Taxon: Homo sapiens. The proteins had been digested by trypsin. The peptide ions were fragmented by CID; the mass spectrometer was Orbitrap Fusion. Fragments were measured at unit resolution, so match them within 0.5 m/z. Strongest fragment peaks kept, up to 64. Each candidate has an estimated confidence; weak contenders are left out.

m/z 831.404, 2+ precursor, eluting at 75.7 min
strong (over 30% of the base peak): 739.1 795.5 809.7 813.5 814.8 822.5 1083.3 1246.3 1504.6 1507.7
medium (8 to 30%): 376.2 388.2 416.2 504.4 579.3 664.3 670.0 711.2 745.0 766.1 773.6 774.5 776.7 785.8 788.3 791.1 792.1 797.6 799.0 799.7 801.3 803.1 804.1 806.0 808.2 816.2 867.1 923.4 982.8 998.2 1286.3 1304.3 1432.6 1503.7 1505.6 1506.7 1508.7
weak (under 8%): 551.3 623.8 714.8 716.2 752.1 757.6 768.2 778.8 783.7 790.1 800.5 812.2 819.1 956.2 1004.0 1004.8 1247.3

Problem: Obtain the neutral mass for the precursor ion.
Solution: Result 1660.793 Da; calc: (m/z − 1.00728) × 2.

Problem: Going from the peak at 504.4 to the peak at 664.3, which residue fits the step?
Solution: The difference is 159.9, which corresponds to cysteine (C) with carbamidomethylation, residue mass 160.0.

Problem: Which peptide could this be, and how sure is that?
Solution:
* [+229.1629]-WYC[+57.0215]QMC[+57.0215]QK[+229.1629]: 0.99

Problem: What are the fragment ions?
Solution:
* 376.2 = y1
* 388.2 = a1
* 416.2 = b1
* 504.4 = y2
* 551.3 = a2
* 579.3 = b2
* 623.8 = y7^2+
* 664.3 = y3
* 711.2 = a3
* 739.1 = b3
* 795.5 = y4
* 822.5 = precursor-H2O^2+
* 867.1 = b4
* 923.4 = y5
* 998.2 = b5
* 1083.3 = y6
* 1246.3 = y7
* 1247.3 = y7 M+1
* 1286.3 = b7

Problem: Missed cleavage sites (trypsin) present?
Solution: It has none.

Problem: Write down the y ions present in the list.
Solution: y1, y2, y3, y4, y5, y6 and y7.

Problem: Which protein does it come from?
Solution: DNA/RNA-binding protein KIN17 (KIN, O60870), residues 26 to 33.

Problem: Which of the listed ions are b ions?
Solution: b1, b2, b3, b4, b5 and b7.